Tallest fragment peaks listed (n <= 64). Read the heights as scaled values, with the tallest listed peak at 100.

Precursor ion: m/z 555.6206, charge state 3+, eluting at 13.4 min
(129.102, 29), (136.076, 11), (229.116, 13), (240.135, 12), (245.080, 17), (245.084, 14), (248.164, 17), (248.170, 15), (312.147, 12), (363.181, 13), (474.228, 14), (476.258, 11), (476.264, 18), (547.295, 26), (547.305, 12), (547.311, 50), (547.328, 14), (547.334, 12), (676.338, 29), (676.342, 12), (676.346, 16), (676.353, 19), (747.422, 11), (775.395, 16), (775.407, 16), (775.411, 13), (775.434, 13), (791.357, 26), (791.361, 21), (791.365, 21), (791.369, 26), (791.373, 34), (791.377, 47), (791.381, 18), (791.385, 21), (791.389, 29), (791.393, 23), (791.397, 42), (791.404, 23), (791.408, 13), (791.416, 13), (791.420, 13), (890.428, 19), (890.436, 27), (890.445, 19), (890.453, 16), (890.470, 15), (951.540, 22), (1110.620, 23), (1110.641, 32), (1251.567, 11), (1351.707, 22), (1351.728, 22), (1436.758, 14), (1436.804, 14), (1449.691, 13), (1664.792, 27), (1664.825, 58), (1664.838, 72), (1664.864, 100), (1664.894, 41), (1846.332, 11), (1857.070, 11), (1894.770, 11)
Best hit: VEKM[+15.9949]TGLVDEAIDTK (confident)
Mods: oxidation on M4 | Precursor error: +3.7 ppm | Intensity explained: 23% | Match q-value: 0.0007
Peak annotations: 129.10 (y1-H2O), 229.12 (b2), 248.16 (y2), 363.18 (y3), 476.26 (y4), 547.31 (y5), 676.35 (y6), 775.41 (b7), 791.38 (y7), 890.45 (y8), 1436.76 (y13), 1664.84 (precursor)

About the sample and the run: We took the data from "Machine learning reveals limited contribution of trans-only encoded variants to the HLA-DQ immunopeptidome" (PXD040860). Sample from Homo sapiens. Conditions of this sample: run type: fraction series; strain: IHW09063; material: HLA-homozygous B lymphoblastoid cells; medium: RPMI with 15% fetal bovine serum and sodium pyruvate; extract: HLA-DQ-bound peptides (SPVL3 antibody affinity eluate); fraction: RP-HPLC fraction 21. Enzyme field: none; sample not digested. Acquisition was done on TripleTOF 5600.